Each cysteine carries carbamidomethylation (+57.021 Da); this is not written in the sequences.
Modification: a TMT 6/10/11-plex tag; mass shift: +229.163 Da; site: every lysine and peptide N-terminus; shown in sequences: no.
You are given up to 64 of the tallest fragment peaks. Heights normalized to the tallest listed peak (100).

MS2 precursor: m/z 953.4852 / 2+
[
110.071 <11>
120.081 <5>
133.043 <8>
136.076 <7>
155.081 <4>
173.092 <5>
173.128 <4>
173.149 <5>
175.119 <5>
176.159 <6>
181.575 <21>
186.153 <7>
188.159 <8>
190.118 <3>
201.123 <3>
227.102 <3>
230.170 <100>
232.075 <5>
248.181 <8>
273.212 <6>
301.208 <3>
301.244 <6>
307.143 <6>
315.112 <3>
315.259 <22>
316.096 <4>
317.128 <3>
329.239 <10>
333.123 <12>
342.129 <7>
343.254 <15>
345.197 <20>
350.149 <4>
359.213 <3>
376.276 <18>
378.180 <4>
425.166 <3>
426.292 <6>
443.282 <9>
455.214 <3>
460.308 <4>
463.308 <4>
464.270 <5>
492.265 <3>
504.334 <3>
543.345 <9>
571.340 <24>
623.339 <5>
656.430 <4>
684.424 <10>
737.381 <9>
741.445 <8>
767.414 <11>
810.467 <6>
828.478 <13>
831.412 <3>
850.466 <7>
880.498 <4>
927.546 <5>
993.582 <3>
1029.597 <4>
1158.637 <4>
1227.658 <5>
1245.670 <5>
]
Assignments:
230.170,tag ion
345.197,b1
376.276,y1
136.076,immonium Y
120.081,immonium F
464.270,a2
492.265,b2
504.334,y3
Possible identities:
#1 DFPGLSDDYYGAK [90%]
PTMs: only the fixed ones; Precursor error: -0.2 ppm; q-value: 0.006; Source protein: Disks large homolog 3 (Dlg3, P70175); Observed mass: 1904.956 Da; Stretches of unproven order: P3-Y10, G11-A12

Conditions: Derived from Mus musculus. Conditions of this sample: strain: C57BL/6J background; material: hippocampus; time: postnatal day 20; extract: total proteome (phospho-enrichment flow-through), high-pH reversed-phase fraction; tmt mix: 5 control and 5 Ndr1/2 double knockout hippocampi; fraction: high-pH fraction 4. Enzymatic digestion was performed using trypsin. Acquisition: HCD on Orbitrap Eclipse.